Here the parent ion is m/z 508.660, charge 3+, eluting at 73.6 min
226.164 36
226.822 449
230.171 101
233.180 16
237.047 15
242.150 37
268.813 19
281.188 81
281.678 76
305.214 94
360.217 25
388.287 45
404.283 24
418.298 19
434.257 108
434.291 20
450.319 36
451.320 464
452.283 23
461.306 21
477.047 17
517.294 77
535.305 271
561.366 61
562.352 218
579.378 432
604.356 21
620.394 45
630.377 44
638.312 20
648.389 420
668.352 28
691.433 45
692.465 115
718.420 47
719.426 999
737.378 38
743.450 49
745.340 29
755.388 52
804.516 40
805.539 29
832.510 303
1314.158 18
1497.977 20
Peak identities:
719.426,b(4)
451.320,y(1)
579.378,y(2)
648.389,b(3)
832.510,b(5)
535.305,b(2)
562.352,y(2)-NH3
692.465,y(3)
434.257,b(1)
305.214,intact tag
517.294,b(2)-H2O
281.678,y(2)-NH3++
561.366,y(2)-H2O
620.394,a(3)
691.433,a(4)
630.377,b(3)-H2O
804.516,a(5)
242.150,int. LQ
226.164,y(1)++
434.291,y(1)-NH3
What it could be: {"(tmtpro)-ETLALLQK(tmtpro)": "99%"}
Modifications: a TMTpro tag on the N-terminus and a TMTpro tag on K8; Calculated monoisotopic mass: 1522.9580 Da; Explained intensity: 76%; Backbone bonds with an ion: 7 of 7; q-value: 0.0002

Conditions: Proteins were digested with trypsin. For these measurements the instrument was Orbitrap Fusion Lumos.